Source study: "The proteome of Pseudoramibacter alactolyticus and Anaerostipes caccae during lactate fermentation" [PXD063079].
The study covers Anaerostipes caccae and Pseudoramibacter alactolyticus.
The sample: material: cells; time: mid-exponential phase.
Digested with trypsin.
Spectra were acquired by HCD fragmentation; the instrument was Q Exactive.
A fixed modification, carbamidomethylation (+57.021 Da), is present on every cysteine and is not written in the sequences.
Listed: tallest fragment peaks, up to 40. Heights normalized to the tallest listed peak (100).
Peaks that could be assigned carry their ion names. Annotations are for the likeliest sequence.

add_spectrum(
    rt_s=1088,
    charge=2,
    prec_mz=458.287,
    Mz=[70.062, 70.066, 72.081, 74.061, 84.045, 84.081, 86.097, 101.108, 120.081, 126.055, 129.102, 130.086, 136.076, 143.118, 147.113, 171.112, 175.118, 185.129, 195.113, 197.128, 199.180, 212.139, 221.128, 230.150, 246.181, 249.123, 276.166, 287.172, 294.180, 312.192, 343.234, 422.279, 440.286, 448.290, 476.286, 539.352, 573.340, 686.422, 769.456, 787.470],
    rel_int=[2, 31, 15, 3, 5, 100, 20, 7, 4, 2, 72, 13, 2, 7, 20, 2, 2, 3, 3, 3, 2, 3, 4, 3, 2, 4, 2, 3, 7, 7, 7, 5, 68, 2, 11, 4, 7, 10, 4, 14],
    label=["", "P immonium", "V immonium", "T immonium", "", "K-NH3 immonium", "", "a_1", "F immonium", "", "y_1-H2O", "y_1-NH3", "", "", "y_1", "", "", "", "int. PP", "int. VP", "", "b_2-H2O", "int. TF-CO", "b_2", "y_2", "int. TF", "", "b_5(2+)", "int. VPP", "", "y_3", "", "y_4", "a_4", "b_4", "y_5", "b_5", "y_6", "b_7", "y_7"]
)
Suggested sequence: KTFVPPVK
Chance of being right: 0.99
Formula: C45H74N10O10; Theoretical neutral mass: 914.5589 Da; Bonds covered: 7 of 7; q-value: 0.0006; Species: Pseudoramibacter alactolyticus